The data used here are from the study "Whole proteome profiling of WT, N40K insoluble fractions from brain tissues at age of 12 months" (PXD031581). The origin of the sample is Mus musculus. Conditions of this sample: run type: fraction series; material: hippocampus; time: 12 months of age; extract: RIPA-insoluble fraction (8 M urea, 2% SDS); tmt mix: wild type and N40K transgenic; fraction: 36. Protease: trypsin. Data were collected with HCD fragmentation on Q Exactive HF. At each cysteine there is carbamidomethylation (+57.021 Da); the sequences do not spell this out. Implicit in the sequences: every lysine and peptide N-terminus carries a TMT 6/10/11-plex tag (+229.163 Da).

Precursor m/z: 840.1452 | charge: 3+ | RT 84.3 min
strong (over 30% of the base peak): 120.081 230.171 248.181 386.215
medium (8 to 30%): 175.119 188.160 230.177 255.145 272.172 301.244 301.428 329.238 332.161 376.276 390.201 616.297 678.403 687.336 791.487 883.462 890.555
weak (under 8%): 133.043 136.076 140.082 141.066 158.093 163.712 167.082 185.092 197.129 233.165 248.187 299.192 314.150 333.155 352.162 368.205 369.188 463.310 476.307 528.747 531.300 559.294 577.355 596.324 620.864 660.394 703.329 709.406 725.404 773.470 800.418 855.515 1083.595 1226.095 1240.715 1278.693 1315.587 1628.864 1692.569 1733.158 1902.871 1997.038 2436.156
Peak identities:
| m/z | ion |
|---|---|
| 120.081 | imm(F) |
| 133.043 | imm(C(cam)) |
| 158.093 | y1-NH3 |
| 175.119 | y1 |
| 197.129 | internal-PV |
| 230.171 | cleaved tag |
| 255.145 | y2-NH3 |
| 272.172 | y2 |
| 301.244 | a1 |
| 329.238 | b1 |
| 368.205 | y3-H2O |
| 369.188 | y3-NH3 |
| 386.215 | y3 |
| 476.307 | b2 |
| 577.355 | b3 |
| 620.864 | y9++ |
| 660.394 | b4-H2O |
| 678.403 | b4 |
| 687.336 | y6 |
| 773.470 | b5-H2O |
| 791.487 | b5 |
| 883.462 | y8 |
| 890.555 | b6 |
| 1240.715 | y9 |
| 1278.693 | b9 |
| 1628.864 | y12 |
Possible sequences:
  VFTTLVLCDKPVVSDNPR - 99%
PTMs: only the fixed ones
Calculated monoisotopic mass: 2517.4031 Da
Order not fixed by the main ion series: L7-D9, P11-V12, V13-D15